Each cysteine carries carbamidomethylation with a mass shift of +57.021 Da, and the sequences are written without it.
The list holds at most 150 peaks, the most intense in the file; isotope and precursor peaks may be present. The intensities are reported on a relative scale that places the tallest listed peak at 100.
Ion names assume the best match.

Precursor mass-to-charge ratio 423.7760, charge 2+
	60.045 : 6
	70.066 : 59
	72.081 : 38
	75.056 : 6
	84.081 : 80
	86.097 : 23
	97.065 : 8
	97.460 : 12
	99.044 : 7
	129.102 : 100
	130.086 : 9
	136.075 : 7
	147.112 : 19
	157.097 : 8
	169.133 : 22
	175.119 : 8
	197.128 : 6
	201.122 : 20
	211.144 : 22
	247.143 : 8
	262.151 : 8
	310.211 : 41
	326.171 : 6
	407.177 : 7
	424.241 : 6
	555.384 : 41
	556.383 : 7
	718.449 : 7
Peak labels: imm P at 70.066 | imm V at 72.081 | imm K-NH3 at 84.081 | imm L/I at 86.097 | y1-H2O at 129.102 | y1-NH3 at 130.086 | imm Y at 136.075 | y1 at 147.112 | internal-PLV at 310.211 | y5 at 555.384 | y5 isotope at 556.383 | y6 at 718.449
Sequences that fit:
  KYPLVVK 90%
Calculated mass: 845.5375 Da
Error: -0.0 ppm

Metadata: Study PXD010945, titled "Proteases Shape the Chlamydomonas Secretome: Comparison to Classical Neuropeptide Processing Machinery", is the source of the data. Sample: Chlamydomonas reinhardtii. Sample conditions: material: soluble secretome of mating gametes; extract: SDS-PAGE gel slice, tryptic digest. The proteins underwent trypsin digestion. The peptides were measured on Orbitrap Fusion.